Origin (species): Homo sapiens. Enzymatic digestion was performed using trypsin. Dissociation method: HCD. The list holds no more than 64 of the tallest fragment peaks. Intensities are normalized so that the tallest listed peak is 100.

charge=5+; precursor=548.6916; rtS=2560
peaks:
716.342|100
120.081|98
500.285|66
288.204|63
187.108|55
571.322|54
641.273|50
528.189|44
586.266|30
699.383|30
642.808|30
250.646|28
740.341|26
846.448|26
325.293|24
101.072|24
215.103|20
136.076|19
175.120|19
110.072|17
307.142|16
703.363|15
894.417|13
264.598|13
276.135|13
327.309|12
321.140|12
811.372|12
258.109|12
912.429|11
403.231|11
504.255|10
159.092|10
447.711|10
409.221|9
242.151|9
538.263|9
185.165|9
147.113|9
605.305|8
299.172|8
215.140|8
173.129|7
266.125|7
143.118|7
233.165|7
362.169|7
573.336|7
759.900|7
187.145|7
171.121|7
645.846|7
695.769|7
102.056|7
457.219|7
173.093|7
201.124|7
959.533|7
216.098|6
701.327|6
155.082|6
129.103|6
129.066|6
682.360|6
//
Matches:
1) HQM(+15.99)DLVATLSQLGLQELFQAPDLR: 0.99
PTMs: oxidation on M3
Molecular formula: C120H195N33O38S
Share of listed intensity explained: 62%
Source protein: Alpha-2-antiplasmin (SERPINF2, P08697)
Location: 343-366
Precursor neutral mass: 2738.422 Da
Stretches of unproven order: H1-Q2, M3-D4, L9-E16
Peak annotations: 175.12 -> y1 | 288.20 -> y2 | 403.23 -> y3 | 500.29 -> y4 | 250.65 -> y4^2 | 571.32 -> y5 | 699.38 -> y6 | 846.45 -> y7 | 959.53 -> y8 | 266.13 -> b2 | 528.19 -> b4 | 264.60 -> b4^2 | 641.27 -> b5 | 321.14 -> b5^2 | 740.34 -> b6 | 811.37 -> b7 | 912.43 -> b8 | 682.36 -> y6-17 | 894.42 -> b8-18 | 447.71 -> b8-18^2 | 504.26 -> b9-18^2 | 155.08 -> internal-AT-18 | 173.09 -> internal-AT | 173.13 -> internal-LS-28 | 187.15 -> internal-TL-28 | 201.12 -> internal-LS | 215.14 -> internal-TL | 216.10 -> internal-SQ | 242.15 -> internal-QL | 258.11 -> internal-QE | 276.14 -> internal-FQ | 299.17 -> internal-QLG | 101.07 -> immonium Q | 102.06 -> immonium E | 110.07 -> immonium H | 120.08 -> immonium F